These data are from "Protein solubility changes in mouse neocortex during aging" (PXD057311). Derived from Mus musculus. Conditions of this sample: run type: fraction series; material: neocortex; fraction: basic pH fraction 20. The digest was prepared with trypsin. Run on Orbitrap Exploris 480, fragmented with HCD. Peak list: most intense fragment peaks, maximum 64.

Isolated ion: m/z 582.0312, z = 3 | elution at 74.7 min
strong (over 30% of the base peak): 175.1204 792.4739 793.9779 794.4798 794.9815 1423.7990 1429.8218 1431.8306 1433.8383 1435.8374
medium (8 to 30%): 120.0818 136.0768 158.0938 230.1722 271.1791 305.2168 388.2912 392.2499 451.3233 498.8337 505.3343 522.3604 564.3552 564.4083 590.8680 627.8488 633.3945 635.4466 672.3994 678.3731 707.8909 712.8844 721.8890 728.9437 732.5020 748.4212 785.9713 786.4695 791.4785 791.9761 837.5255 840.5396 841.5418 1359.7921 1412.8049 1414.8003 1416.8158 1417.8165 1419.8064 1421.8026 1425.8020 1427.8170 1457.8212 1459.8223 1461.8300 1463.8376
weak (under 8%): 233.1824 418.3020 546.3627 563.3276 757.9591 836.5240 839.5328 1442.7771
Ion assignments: 175.1204 is y1 +R, 564.3552 is y4 +YLL, 498.8337 is y5++ +K(+304.21), 392.2499 is b1 +(+304.21)-S, 505.3343 is b2 +L, 633.3945 is b3 +Q, 748.4212 is b4 +D, 590.8680 is b5++ +K(+304.21), 672.3994 is b6++ +Y, 728.9437 is b7++ +L, 158.0938 is y1-NH3, 271.1791 is y2-NH3, 136.0768 is Imm-Y, 305.2168 is intact tag
Suggested sequence: (+304.21)-SLQDK(+304.21)YLLR
Estimated probability: 99%
Modifications: a TMTpro tag on the N-terminus and a TMTpro tag on K5 | Chemical formula: C67[13C]14H136N16[15N]4O21 | Precursor error: +10.2 ppm | Bonds covered: 8 of 8 | Taxon: Mus musculus | Precursor neutral mass: 1743.072 Da | Order not shown by the fragments: none